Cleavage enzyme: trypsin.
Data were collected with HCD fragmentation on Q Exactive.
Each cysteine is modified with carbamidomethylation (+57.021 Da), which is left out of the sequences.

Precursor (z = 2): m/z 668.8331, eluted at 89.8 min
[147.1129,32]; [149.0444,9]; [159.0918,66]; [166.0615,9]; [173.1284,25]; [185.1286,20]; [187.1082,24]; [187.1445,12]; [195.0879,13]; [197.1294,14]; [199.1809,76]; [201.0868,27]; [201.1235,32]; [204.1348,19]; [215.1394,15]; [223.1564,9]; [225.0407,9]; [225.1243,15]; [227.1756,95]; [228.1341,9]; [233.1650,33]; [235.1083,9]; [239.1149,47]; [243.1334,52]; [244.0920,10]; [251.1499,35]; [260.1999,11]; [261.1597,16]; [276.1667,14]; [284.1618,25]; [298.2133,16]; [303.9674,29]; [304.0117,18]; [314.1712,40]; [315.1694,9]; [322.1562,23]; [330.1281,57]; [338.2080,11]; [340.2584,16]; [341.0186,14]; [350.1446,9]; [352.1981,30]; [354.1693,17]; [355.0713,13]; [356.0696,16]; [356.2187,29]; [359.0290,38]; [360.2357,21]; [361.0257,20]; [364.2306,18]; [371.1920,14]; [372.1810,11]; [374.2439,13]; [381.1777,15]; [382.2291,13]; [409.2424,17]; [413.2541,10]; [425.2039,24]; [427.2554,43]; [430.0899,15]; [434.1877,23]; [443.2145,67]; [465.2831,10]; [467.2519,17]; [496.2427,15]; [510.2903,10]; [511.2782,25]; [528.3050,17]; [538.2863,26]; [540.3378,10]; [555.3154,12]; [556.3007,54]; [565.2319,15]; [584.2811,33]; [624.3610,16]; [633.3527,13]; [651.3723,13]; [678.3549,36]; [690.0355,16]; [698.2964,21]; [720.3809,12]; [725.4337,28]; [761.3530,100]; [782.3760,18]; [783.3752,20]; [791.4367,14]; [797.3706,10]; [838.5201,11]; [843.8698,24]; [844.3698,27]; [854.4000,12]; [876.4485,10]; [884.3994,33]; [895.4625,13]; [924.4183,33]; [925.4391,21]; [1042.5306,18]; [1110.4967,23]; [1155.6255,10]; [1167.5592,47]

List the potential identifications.
LLWYPVMN[+0.9840]GDK, good, 95%

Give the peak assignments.
147.1129,y(1)+
434.1877,y(4)+
565.2319,y(5)+
761.3530,y(7)+
381.1777,y(7)++
924.4183,y(8)+
1110.4967,y(9)+
227.1756,b(2)+
413.2541,b(3)+
199.1809,a(2)+
159.0918,imm(W)